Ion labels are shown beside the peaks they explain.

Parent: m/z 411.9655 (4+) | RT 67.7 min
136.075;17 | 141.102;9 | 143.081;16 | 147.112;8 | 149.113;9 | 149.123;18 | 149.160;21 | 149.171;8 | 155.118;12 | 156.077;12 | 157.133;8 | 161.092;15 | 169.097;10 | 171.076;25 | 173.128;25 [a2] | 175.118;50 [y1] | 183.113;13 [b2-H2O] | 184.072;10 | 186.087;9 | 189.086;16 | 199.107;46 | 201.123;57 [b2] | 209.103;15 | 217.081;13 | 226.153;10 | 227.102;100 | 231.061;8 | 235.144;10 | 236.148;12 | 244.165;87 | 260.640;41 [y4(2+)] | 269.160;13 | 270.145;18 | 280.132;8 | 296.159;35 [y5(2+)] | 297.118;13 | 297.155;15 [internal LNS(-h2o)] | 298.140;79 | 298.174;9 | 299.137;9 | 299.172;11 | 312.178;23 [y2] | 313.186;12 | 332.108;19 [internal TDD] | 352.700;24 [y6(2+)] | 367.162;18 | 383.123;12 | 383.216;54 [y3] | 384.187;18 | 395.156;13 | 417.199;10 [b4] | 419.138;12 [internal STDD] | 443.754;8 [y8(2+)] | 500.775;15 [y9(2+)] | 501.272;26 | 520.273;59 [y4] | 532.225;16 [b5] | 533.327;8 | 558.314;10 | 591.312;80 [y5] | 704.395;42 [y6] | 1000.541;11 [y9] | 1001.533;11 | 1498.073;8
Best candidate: LSTDDLNS(-h2o)LIAHAHR (prob. 85%); anything else (prob. 15%)
Calculated mass: 1643.8380 Da | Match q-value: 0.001 | Protein match: MICOS complex subunit MIC60 (IMMT, Q16891) | Position in protein: 396-410 | Taxon: Homo sapiens | Precursor neutral mass: 1643.833 Da

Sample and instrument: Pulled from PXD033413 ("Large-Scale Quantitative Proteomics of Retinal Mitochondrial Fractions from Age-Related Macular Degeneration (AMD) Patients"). Biological source: Homo sapiens. Recorded for this sample: material: retinal pigment epithelium, organelle-enriched fraction; clinical group: no AMD (Minnesota Grading System stage 1). The digest was prepared with trypsin. Mass spectrometer: Orbitrap Fusion Lumos.